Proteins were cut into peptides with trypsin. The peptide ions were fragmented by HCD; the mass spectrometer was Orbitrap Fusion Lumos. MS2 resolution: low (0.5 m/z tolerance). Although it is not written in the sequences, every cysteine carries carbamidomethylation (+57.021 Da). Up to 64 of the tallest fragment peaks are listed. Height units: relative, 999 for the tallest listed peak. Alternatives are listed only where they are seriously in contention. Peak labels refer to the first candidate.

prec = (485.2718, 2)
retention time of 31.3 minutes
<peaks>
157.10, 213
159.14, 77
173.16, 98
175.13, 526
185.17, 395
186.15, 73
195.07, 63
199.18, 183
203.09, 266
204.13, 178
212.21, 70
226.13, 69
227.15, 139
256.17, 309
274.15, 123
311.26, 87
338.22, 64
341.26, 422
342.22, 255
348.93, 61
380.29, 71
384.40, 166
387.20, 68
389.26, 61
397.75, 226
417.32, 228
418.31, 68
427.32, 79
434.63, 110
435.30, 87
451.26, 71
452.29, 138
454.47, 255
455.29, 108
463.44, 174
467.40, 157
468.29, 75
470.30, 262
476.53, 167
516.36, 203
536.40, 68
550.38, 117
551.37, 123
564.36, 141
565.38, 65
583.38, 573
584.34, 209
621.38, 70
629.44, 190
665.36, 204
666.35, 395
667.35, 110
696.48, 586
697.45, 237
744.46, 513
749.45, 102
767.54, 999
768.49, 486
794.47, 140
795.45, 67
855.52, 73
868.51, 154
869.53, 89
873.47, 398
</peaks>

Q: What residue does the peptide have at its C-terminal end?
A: Residue: lysine (K).

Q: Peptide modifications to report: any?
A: No, nothing to report.

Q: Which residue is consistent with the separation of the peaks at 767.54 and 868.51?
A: A residue mass of 101.05, that of threonine (T), matches the observed gap of 100.97.

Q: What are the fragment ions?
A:
| m/z | ion |
|---|---|
| 175.13 | a2 |
| 185.17 | b2-H2O |
| 203.09 | b2 |
| 256.17 | b3-H2O |
| 274.15 | b3 |
| 341.26 | y3 |
| 348.93 | y6++ |
| 384.40 | y7++ |
| 387.20 | b4 |
| 452.29 | y4-H2O |
| 470.30 | y4 |
| 476.53 | precursor-H2O++ |
| 583.38 | y5 |
| 584.34 | y5 isotope |
| 629.44 | b6 |
| 696.48 | y6 |
| 697.45 | y6 isotope |
| 767.54 | y7 |
| 768.49 | y7 isotope |
| 868.51 | y8 |
| 869.53 | y8 isotope |

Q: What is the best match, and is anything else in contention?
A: TTALLEHGK
Certainty: firm, 99%